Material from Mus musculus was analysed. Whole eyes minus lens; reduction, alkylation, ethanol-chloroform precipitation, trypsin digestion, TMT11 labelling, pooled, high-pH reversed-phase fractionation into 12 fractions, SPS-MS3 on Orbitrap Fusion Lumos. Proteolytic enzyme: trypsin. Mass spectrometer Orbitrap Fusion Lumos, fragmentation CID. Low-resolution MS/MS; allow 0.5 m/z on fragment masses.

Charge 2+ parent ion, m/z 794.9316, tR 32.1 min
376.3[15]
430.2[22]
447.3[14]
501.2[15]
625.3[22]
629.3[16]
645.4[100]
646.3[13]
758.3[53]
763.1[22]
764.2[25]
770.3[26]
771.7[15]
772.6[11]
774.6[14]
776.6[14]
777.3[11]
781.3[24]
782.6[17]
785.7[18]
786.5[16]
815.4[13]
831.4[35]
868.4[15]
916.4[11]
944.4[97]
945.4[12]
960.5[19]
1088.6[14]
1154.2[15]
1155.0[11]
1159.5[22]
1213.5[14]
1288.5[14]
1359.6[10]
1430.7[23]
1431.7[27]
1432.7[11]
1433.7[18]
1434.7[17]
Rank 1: [TMT6plex]-AEAQEGEPTAK[TMT6plex]
Estimated confidence: firm, 99%
PTMs: a TMT 6/10/11-plex tag on the N-terminus and a TMT 6/10/11-plex tag on K11; Elemental formula: C62[13C]8H115N15[15N]2O24; Precursor error: -1.5 ppm; Share of listed intensity explained: 60%; Cleavages seen: 9 of 10; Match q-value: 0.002
Assigned peaks:
376.3[15] <y_1>
430.2[22] <b_2>
447.3[14] <y_2>
501.2[15] <b_3>
625.3[22] <n/a>
629.3[16] <b_4>
645.4[100] <y_4>
646.3[13] <y_4 13C>
758.3[53] <b_5>
763.1[22] <n/a>
764.2[25] <n/a>
770.3[26] <n/a>
771.7[15] <n/a>
772.6[11] <n/a>
774.6[14] <y_5>
776.6[14] <n/a>
777.3[11] <n/a>
781.3[24] <n/a>
782.6[17] <n/a>
785.7[18] <precursor-H2O^2>
786.5[16] <n/a>
815.4[13] <b_6>
831.4[35] <y_6>
868.4[15] <n/a>
916.4[11] <a_7>
944.4[97] <b_7>
945.4[12] <b_7 13C>
960.5[19] <y_7>
1088.6[14] <y_8>
1154.2[15] <n/a>
1155.0[11] <n/a>
1159.5[22] <y_9>
1213.5[14] <b_10>
1288.5[14] <y_10>
1359.6[10] <n/a>
1430.7[23] <n/a>
1431.7[27] <n/a>
1432.7[11] <n/a>
1433.7[18] <n/a>
1434.7[17] <n/a>